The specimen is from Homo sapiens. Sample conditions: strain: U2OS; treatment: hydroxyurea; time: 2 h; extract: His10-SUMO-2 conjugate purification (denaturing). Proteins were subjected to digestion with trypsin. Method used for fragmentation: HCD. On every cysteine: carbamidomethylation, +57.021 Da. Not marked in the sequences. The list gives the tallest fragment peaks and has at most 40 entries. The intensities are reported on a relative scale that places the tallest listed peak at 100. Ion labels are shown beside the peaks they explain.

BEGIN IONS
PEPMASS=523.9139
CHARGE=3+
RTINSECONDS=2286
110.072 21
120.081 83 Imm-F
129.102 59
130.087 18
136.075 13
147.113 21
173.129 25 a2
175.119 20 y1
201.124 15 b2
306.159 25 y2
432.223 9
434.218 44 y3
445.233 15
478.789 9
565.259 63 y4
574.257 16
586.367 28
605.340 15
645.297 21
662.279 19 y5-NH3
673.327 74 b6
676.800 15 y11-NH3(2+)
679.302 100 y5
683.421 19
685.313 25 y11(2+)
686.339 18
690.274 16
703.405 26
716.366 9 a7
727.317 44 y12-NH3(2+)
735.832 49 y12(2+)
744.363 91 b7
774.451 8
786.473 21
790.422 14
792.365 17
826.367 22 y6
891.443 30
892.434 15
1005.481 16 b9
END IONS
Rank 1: VTNRSDAFNMQMR (very high)
Intensity explained: 63%
Cleavages seen: 9 of 12
Organism: Homo sapiens